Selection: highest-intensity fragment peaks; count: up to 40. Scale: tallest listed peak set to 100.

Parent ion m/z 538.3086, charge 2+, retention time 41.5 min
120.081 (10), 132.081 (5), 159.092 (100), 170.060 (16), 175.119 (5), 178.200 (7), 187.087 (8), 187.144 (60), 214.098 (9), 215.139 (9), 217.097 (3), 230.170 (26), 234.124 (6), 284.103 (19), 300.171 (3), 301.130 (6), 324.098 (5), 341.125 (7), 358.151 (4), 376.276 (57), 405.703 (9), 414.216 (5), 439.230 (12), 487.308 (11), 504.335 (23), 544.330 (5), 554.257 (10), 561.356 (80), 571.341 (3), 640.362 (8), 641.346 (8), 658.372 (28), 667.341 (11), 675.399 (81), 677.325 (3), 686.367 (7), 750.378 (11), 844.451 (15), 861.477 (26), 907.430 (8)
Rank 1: TLWNGQK(tmt) [almost certain, 99%]
Modifications: a TMT 6/10/11-plex tag on K7
Formula: C46[13C]4H79N12[15N]O13
Error: +0.2 ppm
Share of listed intensity explained: 74%
Source protein: Adenylyl cyclase-associated protein 1 (Cap1, P40124)
Location: 458-464
Taxon: Mus musculus
Labelled peaks: 159.092 [imm W], 675.399 [y4], 561.356 [y3], 187.144 [a2], 376.276 [y1], 658.372 [y4-NH3], 861.477 [y5], 230.170 [intact tag], 504.335 [y2], 844.451 [y5-NH3], 487.308 [y2-NH3], 215.139 [b2], 301.130 [int. WN], 414.216 [int. LWN], 544.330 [y3-NH3], 358.151 [int. WNG], 300.171 [int. LW]

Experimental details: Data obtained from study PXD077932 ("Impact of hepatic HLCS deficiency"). The sample analysed here came from Mus musculus. Enzyme: trypsin. MS/MS on Orbitrap Fusion Lumos, fragmentation by HCD.